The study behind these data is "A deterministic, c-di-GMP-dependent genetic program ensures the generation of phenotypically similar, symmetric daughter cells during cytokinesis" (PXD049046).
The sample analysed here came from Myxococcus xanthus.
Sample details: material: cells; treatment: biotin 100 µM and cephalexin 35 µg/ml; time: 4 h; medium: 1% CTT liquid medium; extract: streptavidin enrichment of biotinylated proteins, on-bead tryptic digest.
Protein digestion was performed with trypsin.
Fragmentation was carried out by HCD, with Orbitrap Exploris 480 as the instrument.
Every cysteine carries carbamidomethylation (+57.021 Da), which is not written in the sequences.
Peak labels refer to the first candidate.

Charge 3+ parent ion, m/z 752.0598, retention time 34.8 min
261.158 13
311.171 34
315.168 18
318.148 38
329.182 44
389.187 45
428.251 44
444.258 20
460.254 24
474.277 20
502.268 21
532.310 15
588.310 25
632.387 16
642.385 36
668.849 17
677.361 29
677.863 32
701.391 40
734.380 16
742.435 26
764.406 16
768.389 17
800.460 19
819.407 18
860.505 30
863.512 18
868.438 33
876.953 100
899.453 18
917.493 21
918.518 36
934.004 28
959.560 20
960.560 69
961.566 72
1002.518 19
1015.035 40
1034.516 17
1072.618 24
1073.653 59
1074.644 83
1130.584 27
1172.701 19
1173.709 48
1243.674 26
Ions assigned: 460.254 y_4 | 588.310 y_5 +Q | 701.391 y_6 +L | 800.460 y_7 +V | 444.258 y_8++ +S | 1002.518 y_9 +D | 1130.584 y_10 +Q | 1243.674 y_11 +L | 764.406 y_13++ +HF | 876.953 y_15++ +PQ | 318.148 b_3 +GLM[Oxidation] | 389.187 b_4 +A | 502.268 b_5 +I | 868.438 y_15-NH3++ | 768.389 b_14-H2O++ | 474.277 a_5 | 428.251 SVLQ internal
Leading candidate: GLM[Oxidation]AIPQHFLQDSVLQGLDR (secure)
Modified residues: oxidation on M3 | Share of listed intensity explained: 37% | Residues whose order the peaks leave open: G1-M3, P6-Q7, H8-F9, G17-R20